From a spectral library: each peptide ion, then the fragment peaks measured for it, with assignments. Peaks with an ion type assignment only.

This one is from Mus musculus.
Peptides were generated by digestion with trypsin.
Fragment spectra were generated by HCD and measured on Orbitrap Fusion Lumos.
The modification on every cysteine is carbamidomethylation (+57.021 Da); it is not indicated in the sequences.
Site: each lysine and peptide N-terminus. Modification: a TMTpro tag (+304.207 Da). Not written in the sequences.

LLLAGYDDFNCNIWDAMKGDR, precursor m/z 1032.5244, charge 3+
(120.081 219) "immonium F", (136.076 204) "immonium Y", (159.092 52) "immonium W", (175.119 401) "y1"
(227.175 58) "internal-LL", (275.082 103) "internal-NC", (305.215 366) "whole tag", (347.168 148) "y3"
(390.304 394) "a1", (394.125 54) "internal-YDD", (418.299 999) "b1", (451.146 56) "internal-GYDD"
(491.278 418) "y6^2+", (503.389 109) "a2", (531.383 842) "b2", (616.472 97) "a3"
(641.831 60) "y8^2+", (644.468 709) "b3", (715.505 465) "b4", (755.398 59) "y10^2+"
(772.527 293) "b5", (779.469 73) "y4", (835.412 55) "y11^2+", (907.596 56) "a6"
(910.512 102) "y5", (935.588 118) "b6", (964.522 66) "y6-17", (965.970 66) "y13^2+"
(966.470 89) "y13^2+ 13C", (981.548 509) "y6", (1050.618 141) "b7", (1079.547 77) "y7-17"
(1096.574 268) "y7", (1165.643 297) "b8", (1265.632 69) "y8-17", (1282.654 380) "y8"
(1395.726 67) "y9", (1509.779 55) "y10", (1510.784 57) "y10 13C", (1669.808 57) "y11"
How sure: 0.99